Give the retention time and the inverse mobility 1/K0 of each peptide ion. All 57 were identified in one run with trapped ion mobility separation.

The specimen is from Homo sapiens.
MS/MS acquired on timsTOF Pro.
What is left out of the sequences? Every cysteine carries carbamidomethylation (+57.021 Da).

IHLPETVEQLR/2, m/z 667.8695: 50.8 min, 1/K0 0.995
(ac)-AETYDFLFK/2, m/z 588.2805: 90.5 min, 1/K0 0.913
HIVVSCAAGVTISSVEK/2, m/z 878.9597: 48.7 min, 1/K0 1.110
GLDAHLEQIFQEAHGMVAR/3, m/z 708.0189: 78.3 min, 1/K0 0.968
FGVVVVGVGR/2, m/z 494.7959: 56.1 min, 1/K0 0.805
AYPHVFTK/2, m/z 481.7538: 28.5 min, 1/K0 0.843
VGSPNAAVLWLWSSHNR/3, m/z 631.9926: 74.1 min, 1/K0 0.911
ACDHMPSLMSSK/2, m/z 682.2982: 34.9 min, 1/K0 0.960
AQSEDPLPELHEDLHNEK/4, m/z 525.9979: 44.6 min, 1/K0 0.825
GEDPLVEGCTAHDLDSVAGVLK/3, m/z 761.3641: 72.5 min, 1/K0 0.936
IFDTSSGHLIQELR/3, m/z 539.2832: 59.2 min, 1/K0 0.832
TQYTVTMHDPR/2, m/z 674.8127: 30.9 min, 1/K0 0.971
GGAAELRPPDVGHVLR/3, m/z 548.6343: 48.5 min, 1/K0 0.850
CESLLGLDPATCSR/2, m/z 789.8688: 60.3 min, 1/K0 1.027
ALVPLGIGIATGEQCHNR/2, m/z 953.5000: 62.8 min, 1/K0 1.257
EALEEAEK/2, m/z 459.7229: 18.0 min, 1/K0 0.830
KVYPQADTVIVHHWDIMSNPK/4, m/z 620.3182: 54.3 min, 1/K0 0.884
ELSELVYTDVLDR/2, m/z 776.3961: 76.9 min, 1/K0 1.041
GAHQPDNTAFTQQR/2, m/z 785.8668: 21.8 min, 1/K0 0.999
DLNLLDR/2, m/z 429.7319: 52.6 min, 1/K0 0.785
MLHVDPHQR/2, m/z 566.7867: 19.2 min, 1/K0 0.892
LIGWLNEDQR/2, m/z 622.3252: 57.9 min, 1/K0 0.938
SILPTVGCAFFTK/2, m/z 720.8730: 79.4 min, 1/K0 1.003
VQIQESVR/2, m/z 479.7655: 27.5 min, 1/K0 0.842
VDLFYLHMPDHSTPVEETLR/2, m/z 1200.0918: 74.5 min, 1/K0 1.307
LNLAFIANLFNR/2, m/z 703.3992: 103.4 min, 1/K0 1.011
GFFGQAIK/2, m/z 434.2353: 46.7 min, 1/K0 0.770
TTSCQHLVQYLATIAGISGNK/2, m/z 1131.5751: 84.4 min, 1/K0 1.251
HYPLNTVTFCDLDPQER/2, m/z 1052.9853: 62.4 min, 1/K0 1.202
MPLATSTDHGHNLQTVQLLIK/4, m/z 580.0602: 60.4 min, 1/K0 0.915
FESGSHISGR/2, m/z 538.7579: 14.8 min, 1/K0 0.869
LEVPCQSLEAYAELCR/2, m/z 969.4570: 73.3 min, 1/K0 1.132
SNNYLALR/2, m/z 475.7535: 38.8 min, 1/K0 0.829
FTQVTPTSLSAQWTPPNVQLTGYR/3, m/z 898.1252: 83.7 min, 1/K0 0.975
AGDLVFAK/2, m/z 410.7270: 37.9 min, 1/K0 0.773
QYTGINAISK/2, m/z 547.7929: 34.5 min, 1/K0 0.882
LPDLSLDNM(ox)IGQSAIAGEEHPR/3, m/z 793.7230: 65.9 min, 1/K0 1.048
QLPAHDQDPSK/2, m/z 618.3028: 15.0 min, 1/K0 0.909
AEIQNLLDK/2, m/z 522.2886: 48.2 min, 1/K0 0.854
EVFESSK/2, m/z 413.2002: 15.8 min, 1/K0 0.779
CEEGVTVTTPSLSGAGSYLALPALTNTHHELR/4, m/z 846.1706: 78.4 min, 1/K0 1.069
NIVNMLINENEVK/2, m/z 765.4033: 72.4 min, 1/K0 1.041
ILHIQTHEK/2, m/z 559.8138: 16.4 min, 1/K0 0.891
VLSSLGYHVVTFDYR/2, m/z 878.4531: 65.3 min, 1/K0 1.154
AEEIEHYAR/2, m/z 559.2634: 21.3 min, 1/K0 0.866
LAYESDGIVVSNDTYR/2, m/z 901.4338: 54.0 min, 1/K0 1.110
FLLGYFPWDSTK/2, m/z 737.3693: 93.5 min, 1/K0 0.996
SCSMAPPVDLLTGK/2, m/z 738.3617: 68.1 min, 1/K0 0.987
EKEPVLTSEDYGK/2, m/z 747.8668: 31.0 min, 1/K0 0.985
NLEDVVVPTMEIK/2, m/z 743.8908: 73.2 min, 1/K0 1.007
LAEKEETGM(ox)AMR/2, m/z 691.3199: 20.4 min, 1/K0 0.982
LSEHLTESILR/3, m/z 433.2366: 46.4 min, 1/K0 0.780
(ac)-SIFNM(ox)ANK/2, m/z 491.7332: 67.8 min, 1/K0 0.804
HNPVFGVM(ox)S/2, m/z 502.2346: 36.1 min, 1/K0 0.827
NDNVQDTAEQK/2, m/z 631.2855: 15.2 min, 1/K0 0.917
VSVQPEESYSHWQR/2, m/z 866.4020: 39.5 min, 1/K0 1.073
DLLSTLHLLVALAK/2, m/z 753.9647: 108.9 min, 1/K0 1.092